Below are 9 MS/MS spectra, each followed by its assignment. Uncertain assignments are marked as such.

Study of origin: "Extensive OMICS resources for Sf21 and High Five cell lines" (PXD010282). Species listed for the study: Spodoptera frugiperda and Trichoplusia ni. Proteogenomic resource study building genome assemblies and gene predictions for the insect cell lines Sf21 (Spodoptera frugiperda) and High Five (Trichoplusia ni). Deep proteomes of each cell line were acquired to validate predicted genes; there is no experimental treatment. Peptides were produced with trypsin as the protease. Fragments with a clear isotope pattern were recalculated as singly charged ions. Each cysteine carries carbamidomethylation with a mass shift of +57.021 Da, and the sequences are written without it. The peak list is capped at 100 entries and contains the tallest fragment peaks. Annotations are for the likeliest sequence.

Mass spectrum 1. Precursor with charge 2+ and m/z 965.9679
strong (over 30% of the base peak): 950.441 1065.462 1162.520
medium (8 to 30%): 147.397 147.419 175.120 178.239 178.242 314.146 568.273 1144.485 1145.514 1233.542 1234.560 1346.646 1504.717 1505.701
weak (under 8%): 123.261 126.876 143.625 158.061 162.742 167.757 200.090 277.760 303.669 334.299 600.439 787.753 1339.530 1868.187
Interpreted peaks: 1162.520 -> y10; 950.441 -> y8; 1065.462 -> y9; 1233.542 -> y11; 314.146 -> b3; 1346.646 -> y12; 568.273 -> b6-NH3; 1504.717 -> y14; 175.120 -> y1
Peptide call: ANQLSALAPN(deam)ASTCNLER [highly likely]
Theoretical neutral mass: 1929.9214 Da
From protein: Coatomer subunit beta' (LOC113504086, A0A7E5WNS7)
Precursor neutral mass: 1929.921 Da
Stretches of unproven order: A1-Q3, S5-A6, A11-E17

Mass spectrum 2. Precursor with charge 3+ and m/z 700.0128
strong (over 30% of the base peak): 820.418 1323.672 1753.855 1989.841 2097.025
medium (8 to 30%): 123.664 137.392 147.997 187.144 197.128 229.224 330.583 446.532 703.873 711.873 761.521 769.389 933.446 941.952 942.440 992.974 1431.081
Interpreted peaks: 1323.672 -> y11; 2097.025 -> prec; 1753.855 -> y15; 711.873 -> y12(2+); 941.952 -> y16(2+); 187.144 -> a2; 933.446 -> y16-NH3(2+); 769.389 -> y13(2+); 197.128 -> b2-H2O
Peptide call: LTEDTDVPSEARPERPER isolated at M+1 [highly likely]
Theoretical neutral mass: 2096.0134 Da
From protein: 1-phosphatidylinositol 4,5-bisphosphate phosphodiesterase (LOC113497125, A0A7E5VW10)
Precursor neutral mass: 2097.017 Da (M+1 peak)
Stretches of unproven order: L1-T2, D4-T5, P8-R18

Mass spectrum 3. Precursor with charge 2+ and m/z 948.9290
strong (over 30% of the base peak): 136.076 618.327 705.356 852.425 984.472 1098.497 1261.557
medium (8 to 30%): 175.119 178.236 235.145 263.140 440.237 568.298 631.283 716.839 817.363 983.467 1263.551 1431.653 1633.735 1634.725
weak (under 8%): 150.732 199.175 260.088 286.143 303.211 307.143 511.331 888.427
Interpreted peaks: 1261.557 -> y10; 1098.497 -> y9; 705.356 -> y6; 852.425 -> y7; 136.076 -> immonium Y; 984.472 -> y8 isotope; 1634.725 -> y14 isotope; 983.467 -> y8; 235.145 -> a2; 440.237 -> y4; 1431.653 -> y12; 175.119 -> y1; 1633.735 -> y14; 568.298 -> y5; 263.140 -> b2; 817.363 -> y14(2+); 631.283 -> y10(2+); 286.143 -> internal-DGI; 260.088 -> internal-SDG
Peptide call: VYSDGIYDMFHQGHAR isolated at M+1 [almost certain]
Theoretical neutral mass: 1894.8421 Da
Precursor neutral mass: 1895.843 Da (M+1 peak)
Stretches of unproven order: V1-Y2, S3-D4, G5-I6, G13-A15

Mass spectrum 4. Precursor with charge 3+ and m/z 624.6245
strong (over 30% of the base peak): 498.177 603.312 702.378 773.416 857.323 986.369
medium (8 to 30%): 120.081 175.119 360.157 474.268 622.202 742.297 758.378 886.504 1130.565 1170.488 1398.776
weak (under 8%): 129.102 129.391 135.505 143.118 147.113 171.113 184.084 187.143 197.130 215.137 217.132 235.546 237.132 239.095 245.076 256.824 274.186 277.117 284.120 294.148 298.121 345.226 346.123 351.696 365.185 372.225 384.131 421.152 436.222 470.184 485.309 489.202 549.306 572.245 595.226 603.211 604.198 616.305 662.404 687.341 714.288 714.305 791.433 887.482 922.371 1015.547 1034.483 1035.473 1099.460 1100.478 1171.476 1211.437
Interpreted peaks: 773.416 -> y7; 986.369 -> b8; 702.378 -> y6; 603.312 -> y5; 498.177 -> b4; 857.323 -> b7; 474.268 -> y4; 742.297 -> b6; 886.504 -> y8; 1130.565 -> y10; 175.119 -> y1; 360.157 -> internal-PFD; 1170.488 -> b10; 120.081 -> immonium F; 345.226 -> y3; 714.305 -> a6; 245.076 -> internal-DE; 1099.460 -> b9; 595.226 -> b5; 143.118 -> internal-AV-CO; 470.184 -> a4; 1015.547 -> y9; 384.131 -> b3; 351.696 -> y6(2+); 171.113 -> internal-AV; 489.202 -> internal-PFDE; 274.186 -> y2; 298.121 -> b5(2+)
Peptide call: (fo)-HSMNPFDEIAVEEAVR [about even] or HS(fo)MNPFDEIAVEEAVR [less likely]
Precursor neutral mass: 1870.852 Da

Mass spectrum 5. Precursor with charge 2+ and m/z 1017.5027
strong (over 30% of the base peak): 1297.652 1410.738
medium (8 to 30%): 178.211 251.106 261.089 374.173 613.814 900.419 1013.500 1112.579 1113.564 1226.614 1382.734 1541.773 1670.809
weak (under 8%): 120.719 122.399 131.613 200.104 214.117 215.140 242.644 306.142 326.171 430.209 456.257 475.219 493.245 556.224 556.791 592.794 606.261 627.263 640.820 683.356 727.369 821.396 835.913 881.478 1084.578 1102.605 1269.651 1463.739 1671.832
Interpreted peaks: 1297.652 -> b12; 1410.738 -> b13; 900.419 -> b8; 1112.579 -> b10; 261.089 -> internal-ME; 1013.500 -> b9; 613.814 -> b11(2+); 1670.809 -> b15; 1226.614 -> b11; 1541.773 -> b14; 1382.734 -> a13; 251.106 -> y2; 374.173 -> internal-IME; 456.257 -> b4; 215.140 -> internal-LT; 1084.578 -> a10; 1269.651 -> a12; 475.219 -> y4-H2O; 640.820 -> b12-NH3(2+); 835.913 -> b15(2+); 430.209 -> internal-NAIM; 606.261 -> y5-H2O; 556.791 -> b10(2+); 214.117 -> internal-VN
Peptide call: ALRN(deam)NQSDIVNAIMELTM [highly likely] or ALRNN(deam)QSDIVNAIMELTM [less likely]
Theoretical neutral mass: 2032.9922 Da
Precursor neutral mass: 2032.991 Da
Stretches of unproven order: A1-N4, N5-D8, T17-M18

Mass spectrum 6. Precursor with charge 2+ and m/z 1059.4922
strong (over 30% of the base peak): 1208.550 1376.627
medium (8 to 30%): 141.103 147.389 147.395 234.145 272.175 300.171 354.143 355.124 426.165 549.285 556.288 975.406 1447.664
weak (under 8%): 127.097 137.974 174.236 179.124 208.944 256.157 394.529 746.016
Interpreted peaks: 1376.627 -> y13; 1208.550 -> y11; 300.171 -> b2; 549.285 -> y5; 1447.664 -> y14; 272.175 -> a2; 234.145 -> y2; 556.288 -> b4
Peptide call: LWQQDAPAPGDENFSLN(deam)SK [highly likely]
Theoretical neutral mass: 2116.9702 Da
From protein: Serrate RNA effector molecule homolog (LOC113496972, A0A7E5VVN6)
Precursor neutral mass: 2116.970 Da
Stretches of unproven order: L1-W2, P7-A8, P9-F14, S15-N17, S18-K19

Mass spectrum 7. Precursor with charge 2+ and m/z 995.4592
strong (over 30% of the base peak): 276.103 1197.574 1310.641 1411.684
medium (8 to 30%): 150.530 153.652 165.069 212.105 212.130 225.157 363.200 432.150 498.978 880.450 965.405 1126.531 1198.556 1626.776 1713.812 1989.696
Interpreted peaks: 1197.574 -> y10; 1411.684 -> y12; 276.103 -> b2; 1310.641 -> y11; 1126.531 -> y9; 880.450 -> y7; 1713.812 -> y15; 363.200 -> y3; 432.150 -> b4-H2O; 1626.776 -> y14; 212.105 -> b2-CH4SO
Peptide call: M(ox)QSSQTLAMDEFLQSTR isolated at M+1 [almost certain]
Theoretical neutral mass: 1987.8979 Da
From protein: Serine/threonine-protein kinase TOR (LOC113507625, A0A7E5X1F0)
Precursor neutral mass: 1988.904 Da (M+1 peak)
Stretches of unproven order: M1-Q2, S4-Q5, M9-D10, E11-Q14, S15-R17

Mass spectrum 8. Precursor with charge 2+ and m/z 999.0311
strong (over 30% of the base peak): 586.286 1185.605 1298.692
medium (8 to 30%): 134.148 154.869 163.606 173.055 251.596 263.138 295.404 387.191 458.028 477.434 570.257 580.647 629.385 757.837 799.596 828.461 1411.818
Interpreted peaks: 1298.692 -> y11; 1185.605 -> y10; 586.286 -> b5; 387.191 -> b3; 173.055 -> b1; 828.461 -> y7
Peptide call: (carb)-ELTQALLDELAEEKPVR [about even]
Precursor neutral mass: 1996.048 Da

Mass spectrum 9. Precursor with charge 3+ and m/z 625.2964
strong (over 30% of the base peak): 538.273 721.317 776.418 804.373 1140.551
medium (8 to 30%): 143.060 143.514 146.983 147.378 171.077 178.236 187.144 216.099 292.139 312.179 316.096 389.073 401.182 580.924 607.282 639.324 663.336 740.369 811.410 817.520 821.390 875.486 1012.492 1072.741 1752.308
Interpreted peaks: 538.273 -> y4; 1140.551 -> y11; 216.099 -> b2; 312.179 -> y2; 740.369 -> y6; 639.324 -> y5; 811.410 -> y7; 1012.492 -> y9
Peptide call: TNETSSIGASNATTPEHR isolated at M+1 [highly likely]
Theoretical neutral mass: 1871.8609 Da
Precursor neutral mass: 1872.867 Da (M+1 peak)
Stretches of unproven order: T1-N2, E3-I7, G8-A9, S10-N11, P15-E16, H17-R18